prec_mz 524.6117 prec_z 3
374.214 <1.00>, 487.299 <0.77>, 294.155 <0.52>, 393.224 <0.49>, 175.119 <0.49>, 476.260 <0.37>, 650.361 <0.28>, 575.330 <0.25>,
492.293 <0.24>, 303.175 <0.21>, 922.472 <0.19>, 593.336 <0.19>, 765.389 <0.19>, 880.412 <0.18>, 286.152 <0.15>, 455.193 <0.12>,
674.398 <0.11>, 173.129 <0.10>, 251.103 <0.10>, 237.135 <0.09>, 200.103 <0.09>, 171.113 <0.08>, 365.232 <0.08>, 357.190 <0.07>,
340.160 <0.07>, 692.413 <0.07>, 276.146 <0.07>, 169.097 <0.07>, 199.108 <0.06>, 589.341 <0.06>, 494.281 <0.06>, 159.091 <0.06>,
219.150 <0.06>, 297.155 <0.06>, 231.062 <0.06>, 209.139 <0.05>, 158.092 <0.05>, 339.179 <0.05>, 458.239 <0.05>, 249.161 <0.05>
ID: GVHVVTVN(deam)DYLAQR - 0.99
Mods: deamidation on N8
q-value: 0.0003
Protein match: Protein translocase subunit SecA (secA, Q1LIN6)
Protein positions: 125-138
Protein's organism: Cupriavidus metallidurans
Neutral mass: 1570.813 Da
Residues whose order the peaks leave open: G1-H3
Annotation:
y3: 374.214
y4: 487.299
b3: 294.155
b4: 393.224
y1: 175.119
y5: 650.361
b6-H2O: 575.330
b5: 492.293
y2: 303.175
b6: 593.336
y6: 765.389
y7: 880.412
y2-NH3: 286.152
b7-H2O: 674.398
int(VH): 237.135
int(AQ): 200.103
a4: 365.232
y3-NH3: 357.190
b7: 692.413
b3-H2O: 276.146
int(N(deam)D): 231.062
int(VH-CO): 209.139
y1-NH3: 158.092

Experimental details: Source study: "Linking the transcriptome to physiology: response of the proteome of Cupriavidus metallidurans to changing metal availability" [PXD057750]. Sample species: Cupriavidus metallidurans CH34. Sample details: medium: Tris-buffered mineral salt medium with sodium gluconate. The protein sample was treated with trypsin for digestion. Fragmentation: HCD; instrument: Orbitrap Exploris 480.